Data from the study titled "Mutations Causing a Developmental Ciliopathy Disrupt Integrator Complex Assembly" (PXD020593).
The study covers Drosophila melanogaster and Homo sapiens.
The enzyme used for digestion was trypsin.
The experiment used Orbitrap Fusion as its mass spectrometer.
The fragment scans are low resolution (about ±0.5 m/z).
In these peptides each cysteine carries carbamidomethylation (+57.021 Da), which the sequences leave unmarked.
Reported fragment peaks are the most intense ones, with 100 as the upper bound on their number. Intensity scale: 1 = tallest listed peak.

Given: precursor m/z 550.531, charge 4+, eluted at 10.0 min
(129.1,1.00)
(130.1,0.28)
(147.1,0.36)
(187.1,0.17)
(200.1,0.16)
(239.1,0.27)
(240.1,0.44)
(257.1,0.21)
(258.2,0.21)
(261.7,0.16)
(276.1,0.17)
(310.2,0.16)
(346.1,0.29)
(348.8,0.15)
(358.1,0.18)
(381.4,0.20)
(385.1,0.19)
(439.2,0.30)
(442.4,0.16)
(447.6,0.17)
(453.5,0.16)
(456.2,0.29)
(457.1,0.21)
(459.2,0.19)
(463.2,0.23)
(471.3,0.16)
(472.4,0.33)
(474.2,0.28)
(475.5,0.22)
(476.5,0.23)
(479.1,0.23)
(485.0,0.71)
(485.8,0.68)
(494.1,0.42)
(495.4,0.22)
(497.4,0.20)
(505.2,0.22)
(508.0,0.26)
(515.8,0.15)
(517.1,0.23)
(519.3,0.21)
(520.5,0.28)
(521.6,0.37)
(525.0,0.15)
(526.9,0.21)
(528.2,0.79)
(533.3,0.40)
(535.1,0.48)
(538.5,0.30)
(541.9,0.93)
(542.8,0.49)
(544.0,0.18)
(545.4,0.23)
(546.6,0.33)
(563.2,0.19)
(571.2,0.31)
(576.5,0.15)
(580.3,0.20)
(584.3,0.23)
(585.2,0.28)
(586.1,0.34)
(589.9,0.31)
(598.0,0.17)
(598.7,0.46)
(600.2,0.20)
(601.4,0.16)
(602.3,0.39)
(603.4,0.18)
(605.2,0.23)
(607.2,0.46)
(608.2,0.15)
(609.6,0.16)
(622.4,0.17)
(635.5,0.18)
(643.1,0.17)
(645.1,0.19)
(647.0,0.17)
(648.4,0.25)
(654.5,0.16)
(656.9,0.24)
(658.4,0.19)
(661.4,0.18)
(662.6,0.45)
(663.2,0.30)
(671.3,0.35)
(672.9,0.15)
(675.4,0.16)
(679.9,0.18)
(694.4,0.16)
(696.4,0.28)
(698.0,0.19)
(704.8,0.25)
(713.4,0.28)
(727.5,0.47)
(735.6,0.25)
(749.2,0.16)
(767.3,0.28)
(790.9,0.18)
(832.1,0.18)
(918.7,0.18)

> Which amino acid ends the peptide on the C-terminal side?
Lysine (K).

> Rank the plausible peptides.
  QQHQAEQHLLQQQQQAQK (99%)

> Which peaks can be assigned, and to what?
129.1 (y1-H2O or b2++); 607.2 (b10++ or y10++); 602.3 (y5); 147.1 (y1); 671.3 (b11++); 346.1 (y3); 474.2 (y4); 239.1 (b2-H2O); 735.6 (b12++); 257.1 (b2); 603.4 (y5 isotope); 675.4 (y11++); 261.7 (b4++)